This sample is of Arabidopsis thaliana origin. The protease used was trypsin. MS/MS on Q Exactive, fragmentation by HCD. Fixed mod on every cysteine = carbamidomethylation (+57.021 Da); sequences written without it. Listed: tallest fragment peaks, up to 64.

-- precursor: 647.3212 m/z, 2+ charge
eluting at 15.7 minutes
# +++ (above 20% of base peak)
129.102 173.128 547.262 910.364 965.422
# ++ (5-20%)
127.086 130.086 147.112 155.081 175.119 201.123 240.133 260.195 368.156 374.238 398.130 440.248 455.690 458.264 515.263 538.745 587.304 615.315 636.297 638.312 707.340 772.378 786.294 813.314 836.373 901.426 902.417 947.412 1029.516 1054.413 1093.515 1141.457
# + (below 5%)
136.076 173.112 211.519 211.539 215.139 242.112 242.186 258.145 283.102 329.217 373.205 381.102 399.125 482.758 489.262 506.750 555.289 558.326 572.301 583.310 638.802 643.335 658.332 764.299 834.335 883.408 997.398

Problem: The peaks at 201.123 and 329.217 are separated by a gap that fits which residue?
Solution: The distance between the peaks is 128.094, which fits the residue mass of lysine (K), 128.095.

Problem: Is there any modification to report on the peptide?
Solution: Yes. Modification(s): oxidation on M7.

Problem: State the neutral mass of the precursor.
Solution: 1292.628 Da, found by subtracting 1.00728 from the m/z and multiplying the difference by 2.

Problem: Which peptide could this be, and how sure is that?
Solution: SLKEEAM[Oxidation]DNLK [0.99]

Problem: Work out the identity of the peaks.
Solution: 147.112 (y1), 260.195 (y2), 374.238 (y3), 489.262 (y4), 636.297 (y5), 707.340 (y6), 836.373 (y7), 965.422 (y8), 1093.515 (y9), 547.262 (y9++), 201.123 (b2), 329.217 (b3), 458.264 (b4), 587.304 (b5), 658.332 (b6), 129.102 (y1-H2O), 130.086 (y1-NH3), 242.186 (y2-H2O), 572.301 (y5-CH4SO), 643.335 (y6-CH4SO), 772.378 (y7-CH4SO), 901.426 (y8-CH4SO), 947.412 (y8-H2O), 1029.516 (y9-CH4SO), 515.263 (y9-CH4SO++), 538.745 (y9-NH3++), 440.248 (b4-H2O), 173.128 (a2), 615.315 (p-CH4SO++), 638.312 (p-H2O++), 638.802 (p-NH3++), 240.133 (int(KE-H2O)), 258.145 (int(KE))

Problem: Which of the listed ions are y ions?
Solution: y1, y2, y3, y4, y5, y6, y7, y8 and y9.

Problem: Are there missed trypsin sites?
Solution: Yes; the enzyme missed 1, after K3.